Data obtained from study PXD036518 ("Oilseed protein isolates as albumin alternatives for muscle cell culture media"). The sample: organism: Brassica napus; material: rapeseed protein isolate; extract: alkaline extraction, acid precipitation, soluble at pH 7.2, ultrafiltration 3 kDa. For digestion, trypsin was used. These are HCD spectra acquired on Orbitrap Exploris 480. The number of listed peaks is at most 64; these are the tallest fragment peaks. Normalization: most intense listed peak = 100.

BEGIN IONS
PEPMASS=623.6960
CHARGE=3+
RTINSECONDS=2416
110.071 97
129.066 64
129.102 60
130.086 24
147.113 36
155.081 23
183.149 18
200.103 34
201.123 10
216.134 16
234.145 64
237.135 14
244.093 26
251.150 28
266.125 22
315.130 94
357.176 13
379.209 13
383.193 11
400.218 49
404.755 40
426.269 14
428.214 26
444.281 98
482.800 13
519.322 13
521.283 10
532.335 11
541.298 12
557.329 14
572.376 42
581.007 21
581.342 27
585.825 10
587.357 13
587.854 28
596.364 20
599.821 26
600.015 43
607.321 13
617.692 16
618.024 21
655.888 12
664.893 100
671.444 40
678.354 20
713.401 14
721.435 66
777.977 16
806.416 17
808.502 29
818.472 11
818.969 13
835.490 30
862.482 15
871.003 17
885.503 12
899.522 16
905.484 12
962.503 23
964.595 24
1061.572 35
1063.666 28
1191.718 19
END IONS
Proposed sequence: AGADILHQVGVHVKPISK
Probability correct: 0.99
Mass error: +1.6 ppm | Intensity explained: 93% | Order taken from the database: P15-I16
Assignments: y1+ (147.113), y2+ (234.145), y4+ (444.281), y5+ (572.376), y6+ (671.444), y7+ (808.502), y7++ (404.755), y9+ (964.595), y9++ (482.800), y10+ (1063.666), y10++ (532.335), y11+ (1191.718), y11++ (596.364), y12++ (664.893), y13++ (721.435), y14++ (777.977), y15++ (835.490), y15+++ (557.329), y16++ (871.003), y16+++ (581.007), y17++ (899.522), y17+++ (600.015), b2+ (129.066), b3+ (200.103), b4+ (315.130), b5+ (428.214), b6+ (541.298), b7+ (678.354), b8+ (806.416), b9+ (905.484), b10+ (962.503), b11+ (1061.572), b12++ (599.821), b14++ (713.401), b16++ (818.472), y1-H2O+ (129.102), y1-NH3+ (130.086), y2-H2O+ (216.134), y4-H2O+ (426.269), y11-H2O++ (587.357), y11-NH3++ (587.854), y12-H2O++ (655.888), a5+ (400.218), prec-H2O+++ (617.692), prec-NH3+++ (618.024), internal-IS (201.123), internal-VH (237.135), internal-GAD (244.093), internal-LH (251.150), internal-HQ (266.125), internal-GADI (357.176), internal-LHQ (379.209), Imm-H (110.071), y16+++ 13C (581.342), b16++ 13C (818.969)